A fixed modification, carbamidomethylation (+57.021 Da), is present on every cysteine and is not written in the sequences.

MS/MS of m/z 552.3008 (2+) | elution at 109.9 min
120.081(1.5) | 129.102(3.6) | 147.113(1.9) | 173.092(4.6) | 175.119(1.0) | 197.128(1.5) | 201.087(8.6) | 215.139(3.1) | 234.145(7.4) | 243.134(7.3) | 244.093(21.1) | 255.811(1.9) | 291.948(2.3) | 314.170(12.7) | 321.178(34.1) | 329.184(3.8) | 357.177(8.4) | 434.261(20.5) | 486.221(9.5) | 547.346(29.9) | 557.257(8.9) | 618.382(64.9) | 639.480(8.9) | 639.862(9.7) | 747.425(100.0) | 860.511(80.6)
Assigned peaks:
147.113 y1 +K
234.145 y2 +S
321.178 y3 +S
434.261 y4 +L
547.346 y5 +L
618.382 y6 +A
747.425 y7 +E
860.511 y8 +L
244.093 b2 +[+43.0058]-AE
357.177 b3 +L
486.221 b4 +E
557.257 b5 +A
129.102 y1-H2O
329.184 a3
173.092 int. EA-CO
201.087 int. EA
215.139 int. EL-CO
243.134 int. EL
314.170 int. LEA
Rank 1: [+43.0058]-AELEALLSSK
Assignment confidence: fairly high
Mods: carbamylation on the N-terminus | Share of listed intensity explained: 94% | Bonds covered: 8 of 9 | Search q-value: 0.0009 | Protein's organism: Homo sapiens | Precursor neutral mass: 1102.587 Da | Residues whose order the peaks leave open: A1-E2

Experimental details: The specimen is from Homo sapiens. The study asks whether the tumor extracellular matrix directly educates tumor-associated macrophage phenotypes in ovarian cancer omental metastasis. Patient metastatic tissues were decellularized, and their ECM composition was profiled by ECM-focused proteomics; these profiles were grouped into ECM composition groups and related to disease score and immune cell counts. Monocytes were then cultured on the decellularized tissues. Decellularized tissue sections; ECM enriched, solubilized in 8 M urea, reduced, alkylated, Lys-C and trypsin digested; label-free nanoUPLC-MS/MS (Orbitrap), Mascot search. Sample details: clinical group: ovarian cancer metastasis; extract: ECM enrichment, urea solubilization, trypsin digest. Enzymatic digestion was performed using trypsin. Instrument of acquisition: Q Exactive.